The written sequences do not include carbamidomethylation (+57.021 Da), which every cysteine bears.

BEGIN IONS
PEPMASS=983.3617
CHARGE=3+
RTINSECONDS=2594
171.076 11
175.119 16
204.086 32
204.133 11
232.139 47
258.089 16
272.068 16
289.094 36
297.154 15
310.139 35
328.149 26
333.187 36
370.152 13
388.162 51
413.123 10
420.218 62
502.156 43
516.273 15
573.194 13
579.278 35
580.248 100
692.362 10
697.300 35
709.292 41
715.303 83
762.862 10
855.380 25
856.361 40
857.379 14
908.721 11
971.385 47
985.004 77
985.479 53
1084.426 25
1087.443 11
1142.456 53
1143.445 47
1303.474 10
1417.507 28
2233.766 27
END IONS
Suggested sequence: QCVPTEPCEDAEDDCGNDFQ(deam)CSTGR
Confidence: very strong, 99%
Elemental formula: C113H170N34O51S4
Theoretical neutral mass: 2947.0637 Da
Bonds covered: 13 of 24
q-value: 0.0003
Taxon: Homo sapiens
Observed mass: 2947.063 Da
Residues whose order the peaks leave open: Q1-C2, P4-E6, P7-D13, D14-C15, G16-N17
Annotated peaks: 175.119 y1, 232.139 y2, 258.089 PC internal, 272.068 b2-NH3, 289.094 b2, 310.139 PTE-H2O internal, 328.149 PTE internal, 333.187 y3, 370.152 b3-H2O, 388.162 b3, 420.218 y4, 502.156 PCED internal, 573.194 PCEDA internal, 580.248 y5, 697.300 b6-H2O, 709.292 y6, 715.303 b6, 856.361 y7, 971.385 y8, 1142.456 y10, 1417.507 y12, 2233.766 y19

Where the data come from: Derived from Homo sapiens. FFPE kidney sections; glomeruli laser-microdissected, heat-extracted in Tris/zwittergent, reduced (TCEP), alkylated, trypsin/LysC digested; nanoLC C18 80-min gradient, DDA on Orbitrap Exploris 480 or Q Exactive HF. Sample conditions: material: laser-microdissected glomeruli (FFPE kidney biopsy); clinical group: dense deposit disease. Cleaved with trypsin.